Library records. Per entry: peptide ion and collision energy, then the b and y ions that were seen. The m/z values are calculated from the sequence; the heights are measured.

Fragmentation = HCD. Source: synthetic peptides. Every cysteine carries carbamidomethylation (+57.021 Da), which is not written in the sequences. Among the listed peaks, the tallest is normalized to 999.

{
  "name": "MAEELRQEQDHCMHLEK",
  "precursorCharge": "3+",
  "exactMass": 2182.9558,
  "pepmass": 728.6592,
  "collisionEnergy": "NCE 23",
  "mz": [147.113, 203.085, 276.155, 389.239, 477.718, 599.261, 657.339, 684.304, 764.319, 805.862, 817.370, 829.840, 862.404, 898.369, 954.911, 987.456, 991.446, 1019.432, 1026.965, 1230.542],
  "abundance": [432, 160, 308, 271, 666, 148, 148, 370, 185, 160, 321, 160, 271, 579, 814, 160, 691, 999, 715, 296],
  "assignment": ["y1", "b2", "y2", "y3", "y7^2+", "y9^2+", "y5", "b11^2+", "b12^2+", "y12^2+", "y6", "b13^2+", "y13^2+", "b14^2+", "b15^2+", "b8", "y15^2+", "b16^2+", "y16^2+", "b10"]
}

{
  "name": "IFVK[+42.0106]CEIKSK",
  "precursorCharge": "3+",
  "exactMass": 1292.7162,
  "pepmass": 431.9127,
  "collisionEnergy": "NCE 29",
  "mz": [147.113, 234.145, 261.160, 362.240, 382.702, 467.755, 475.324, 517.289, 590.823, 604.366, 764.397, 934.503, 1033.571],
  "abundance": [120, 320, 230, 200, 20, 929, 140, 999, 819, 150, 789, 679, 20],
  "assignment": ["y1", "y2", "b2", "y3", "y6^2+", "y7^2+", "y4", "y8^2+", "y9^2+", "y5", "y6", "y7", "y8"]
}

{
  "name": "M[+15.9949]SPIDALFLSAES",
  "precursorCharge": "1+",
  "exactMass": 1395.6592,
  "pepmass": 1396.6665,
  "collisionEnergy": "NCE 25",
  "mz": [560.238, 631.276, 653.314, 744.360, 766.398, 891.428, 1004.512, 1091.544, 1162.599, 1291.624],
  "abundance": [60, 250, 90, 839, 100, 779, 999, 380, 370, 589],
  "assignment": ["b5", "b6", "y6", "b7", "y7", "b8", "b9", "b10", "y11", "b12"]
}

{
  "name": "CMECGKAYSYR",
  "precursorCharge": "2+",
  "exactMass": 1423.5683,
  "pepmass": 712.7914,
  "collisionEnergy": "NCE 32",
  "mz": [175.119, 292.078, 338.182, 421.121, 425.214, 502.735, 567.256, 581.152, 588.278, 632.776, 638.173, 659.315, 766.268, 787.410, 837.305, 844.431, 1000.369, 1004.462, 1133.504, 1264.545],
  "abundance": [270, 609, 100, 539, 300, 280, 260, 110, 410, 320, 30, 889, 40, 210, 110, 799, 50, 969, 999, 90],
  "assignment": ["y1", "b2", "y2", "b3", "y3", "y8^2+", "y9^2+", "b4", "y4", "y10^2+", "b5", "y5", "b6", "y6", "b7", "y7", "b8", "y8", "y9", "y10"]
}

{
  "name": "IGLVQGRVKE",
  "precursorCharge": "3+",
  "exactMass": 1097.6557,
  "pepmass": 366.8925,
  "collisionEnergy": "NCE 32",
  "mz": [148.060, 171.113, 276.155, 358.706, 375.224, 408.240, 464.782, 493.293, 531.325, 588.346, 716.405, 815.473],
  "abundance": [70, 300, 60, 70, 20, 140, 10, 40, 20, 559, 999, 480],
  "assignment": ["y1", "b2", "y2", "y6^2+", "y3", "y7^2+", "y8^2+", "y9^2+", "y4", "y5", "y6", "y7"]
}

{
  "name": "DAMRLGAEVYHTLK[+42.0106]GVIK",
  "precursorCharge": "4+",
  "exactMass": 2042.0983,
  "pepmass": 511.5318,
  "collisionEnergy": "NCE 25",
  "mz": [147.113, 187.071, 358.181, 400.576, 416.287, 469.295, 474.213, 550.827, 576.005, 587.297, 600.361, 619.685, 643.364, 644.318, 664.882, 700.401, 715.356, 728.912, 800.524, 844.398],
  "abundance": [10, 100, 10, 10, 30, 20, 10, 80, 130, 10, 120, 999, 70, 40, 120, 40, 30, 60, 40, 20],
  "assignment": ["y1", "b2", "b7^2+", "y10^3+", "y4", "y8^2+", "b4", "y9^2+", "y15^3+", "b5", "y10^2+", "y16^3+", "y17^3+", "b6", "y11^2+", "y12^2+", "b7", "y13^2+", "y7", "b8"]
}

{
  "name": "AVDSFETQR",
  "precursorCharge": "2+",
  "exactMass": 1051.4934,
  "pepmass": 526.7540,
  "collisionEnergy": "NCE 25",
  "mz": [171.113, 175.119, 286.140, 303.178, 340.672, 373.172, 404.225, 441.701, 491.235, 520.240, 533.268, 680.336, 767.368, 882.395],
  "abundance": [360, 30, 110, 20, 10, 40, 90, 20, 30, 10, 190, 170, 220, 999],
  "assignment": ["b2", "y1", "b3", "y2", "y5^2+", "b4", "y3", "y7^2+", "y8^2+", "b5", "y4", "y5", "y6", "y7"]
}